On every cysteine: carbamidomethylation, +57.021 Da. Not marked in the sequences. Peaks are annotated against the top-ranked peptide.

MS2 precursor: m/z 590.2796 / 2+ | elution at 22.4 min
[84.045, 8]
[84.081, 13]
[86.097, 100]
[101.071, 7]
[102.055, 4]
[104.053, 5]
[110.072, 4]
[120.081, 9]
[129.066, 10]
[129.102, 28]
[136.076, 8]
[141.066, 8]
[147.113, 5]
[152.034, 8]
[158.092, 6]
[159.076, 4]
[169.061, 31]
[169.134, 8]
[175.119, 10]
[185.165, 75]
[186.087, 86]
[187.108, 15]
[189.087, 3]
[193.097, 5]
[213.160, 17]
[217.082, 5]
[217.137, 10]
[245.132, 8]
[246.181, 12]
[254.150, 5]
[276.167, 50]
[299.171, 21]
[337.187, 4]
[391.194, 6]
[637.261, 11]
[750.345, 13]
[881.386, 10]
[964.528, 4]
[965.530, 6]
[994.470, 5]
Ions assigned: y1 at 175.119 | y2 at 276.167 | y3 at 391.194 | y5 at 637.261 | y6 at 750.345 | y7 at 881.386 | y8 at 994.470 | b2 at 186.087 | b3 at 299.171 | b2-NH3 at 169.061 | a2 at 158.092 | int. DT-CO at 189.087 | int. DT at 217.082 | int. LM-CO at 217.137 | int. LM at 245.132 | imm(Q-NH3) at 84.045 | imm(L/I) at 86.097 | imm(Q) at 101.071 | imm(M) at 104.053
Best match: GQLMLMDDTR
Estimated confidence: 0.99
Next best: none
Precursor mass error: +1.9 ppm; Explained intensity: 61%; Backbone bonds with an ion: 7 of 9; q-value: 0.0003

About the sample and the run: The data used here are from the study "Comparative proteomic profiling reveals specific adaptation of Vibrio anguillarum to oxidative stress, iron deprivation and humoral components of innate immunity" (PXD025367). Sampled organism(s): Vibrio anguillarum. The peptides result from digestion with trypsin. Fragmentation: HCD; instrument: Q Exactive.